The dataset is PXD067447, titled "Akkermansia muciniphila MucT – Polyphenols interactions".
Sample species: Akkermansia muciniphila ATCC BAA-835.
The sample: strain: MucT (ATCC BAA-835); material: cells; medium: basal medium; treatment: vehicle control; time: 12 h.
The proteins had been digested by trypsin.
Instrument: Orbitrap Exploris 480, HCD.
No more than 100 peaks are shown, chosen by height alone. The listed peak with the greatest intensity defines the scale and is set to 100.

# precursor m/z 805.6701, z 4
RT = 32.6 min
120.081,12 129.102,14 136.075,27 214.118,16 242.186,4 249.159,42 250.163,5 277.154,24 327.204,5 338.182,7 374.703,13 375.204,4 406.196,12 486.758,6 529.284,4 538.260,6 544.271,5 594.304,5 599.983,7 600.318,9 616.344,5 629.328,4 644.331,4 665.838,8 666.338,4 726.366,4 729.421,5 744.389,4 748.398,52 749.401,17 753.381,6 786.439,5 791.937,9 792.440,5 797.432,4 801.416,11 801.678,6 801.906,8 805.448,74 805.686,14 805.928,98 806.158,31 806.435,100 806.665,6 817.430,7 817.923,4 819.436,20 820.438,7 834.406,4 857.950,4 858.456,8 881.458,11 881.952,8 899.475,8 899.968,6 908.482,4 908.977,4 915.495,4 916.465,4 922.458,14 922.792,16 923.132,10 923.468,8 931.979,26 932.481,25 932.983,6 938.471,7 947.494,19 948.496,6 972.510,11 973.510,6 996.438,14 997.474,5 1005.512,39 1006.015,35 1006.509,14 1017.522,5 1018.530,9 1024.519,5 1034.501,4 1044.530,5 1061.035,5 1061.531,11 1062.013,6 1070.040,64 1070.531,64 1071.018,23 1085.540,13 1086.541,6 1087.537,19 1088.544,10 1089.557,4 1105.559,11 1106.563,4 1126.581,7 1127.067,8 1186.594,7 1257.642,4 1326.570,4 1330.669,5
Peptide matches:
- VNLKPTEFDKDSINITFAVDGGELSRPEK, confident
Modifications: none | Molecular formula: C142H227N37O48 | Calculated mass: 3218.6459 Da | Precursor mass error: +1.7 ppm | Explained intensity: 18% | Order taken from the database: V1-N2, P5-D9, S12-I13, S25-K29
Fragment assignments: y10 (1087.537) | y25(3+) iso1 (922.792) | b2 (214.118) | y1-H2O (129.102) | y25(3+) (922.458) | immonium F (120.081) | b14(2+) (801.416) | y9 (972.510) | y10 iso1 (1088.544) | y25(3+) iso2 (923.132) | b16-H2O(2+) (899.475) | y25(3+) iso3 (923.468) | y7 (858.456) | y11 (1186.594) | y9(2+) (486.758) | y14(2+) (753.381) | y9 iso1 (973.510) | b9 (1044.530) | b18(2+) (1017.522) | y5 (616.344) | y19(2+) (1024.519) | b3 (327.204) | y6 (729.421) | y10(2+) (544.271) | b16(2+) iso1 (908.977) | b15(2+) (857.950) | b16(2+) (908.482) | y12 (1257.642) | b11(2+) (644.331) | y8 (915.495) | b13(2+) (744.389) | y12(2+) (629.328)
Another precursor seems to contribute: YLEFTQRFPQSAQAPLAEYR (3+, m/z 805.74): b2 (277.154) | y2 (338.182) | b3 (406.196) | y4 (538.260) | y6 (748.398) | y7 (819.436) | b7 (938.471) | y8 (947.494) | y9 (1018.530) | b8 (1085.540) | y10 (1105.559) | y12 (1330.669)